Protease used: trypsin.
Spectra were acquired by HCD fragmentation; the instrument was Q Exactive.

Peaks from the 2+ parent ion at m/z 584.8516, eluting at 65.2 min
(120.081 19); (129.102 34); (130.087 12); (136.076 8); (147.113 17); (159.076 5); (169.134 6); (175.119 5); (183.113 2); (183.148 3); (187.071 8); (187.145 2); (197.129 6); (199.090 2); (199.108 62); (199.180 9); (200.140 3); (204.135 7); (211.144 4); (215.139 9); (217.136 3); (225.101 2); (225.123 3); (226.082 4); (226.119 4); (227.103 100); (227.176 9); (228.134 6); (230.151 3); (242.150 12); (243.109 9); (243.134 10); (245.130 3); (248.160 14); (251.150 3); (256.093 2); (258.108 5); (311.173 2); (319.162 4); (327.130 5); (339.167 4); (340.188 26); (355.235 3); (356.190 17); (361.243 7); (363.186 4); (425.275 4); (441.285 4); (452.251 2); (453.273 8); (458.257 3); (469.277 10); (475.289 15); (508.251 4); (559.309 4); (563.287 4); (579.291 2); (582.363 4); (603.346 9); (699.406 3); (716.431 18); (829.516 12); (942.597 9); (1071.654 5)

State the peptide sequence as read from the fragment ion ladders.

Precursor m/z = 584.8516, charge = 2+, neutral mass = 1167.689 Da.

The y series goes from the C-terminus, and its starting value is water plus a proton (19.018):
y1 147.113: +128.095 = K
y2 248.160: +101.047 = T
y3 361.243: +113.083 = L/I
y4 475.289: +114.046 = N
y5 603.346: +128.057 = Q
y6 716.431: +113.085 = L/I
y7 829.516: +113.085 = L/I
y8 942.597: +113.081 = L/I
y9 1071.654: +129.057 = E
Taking the last y ion from MH+ leaves 97.04 = P

b series read N-terminus first; origin at a proton (1.007):
b2 227.103: +226.096 = tentatively E + P, order unknown
b3 340.188: +113.085 = L/I
b4 453.273: +113.085 = L/I

Matched peptide: PEIILQNLTK. Calculated mass: 1167.686 Da. These steps cannot tell L from I.

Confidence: 99%
Peaks accounted for: 227.103 is b2; 199.108 is a2; 129.102 is y1-H2O; 340.188 is b3; 716.431 is y6; 147.113 is y1; 475.289 is y4; 248.160 is y2; 829.516 is y7; 242.150 is LQ internal; 130.087 is y1-NH3; 243.134 is EI internal; 469.277 is ILQN internal; 199.180 is II-CO internal; 215.139 is LT internal; 243.109 is QN internal; 227.176 is II internal; 942.597 is y8; 603.346 is y5; 453.273 is b4; 361.243 is y3; 228.134 is NL internal; 197.129 is LT-H2O internal; 1071.654 is y9; 425.275 is a4; 230.151 is y2-H2O; 458.257 is y4-NH3; 355.235 is ILQ internal; 699.406 is y6-NH3; 200.140 is NL-CO internal; 225.123 is EI-H2O internal; 187.145 is LT-CO internal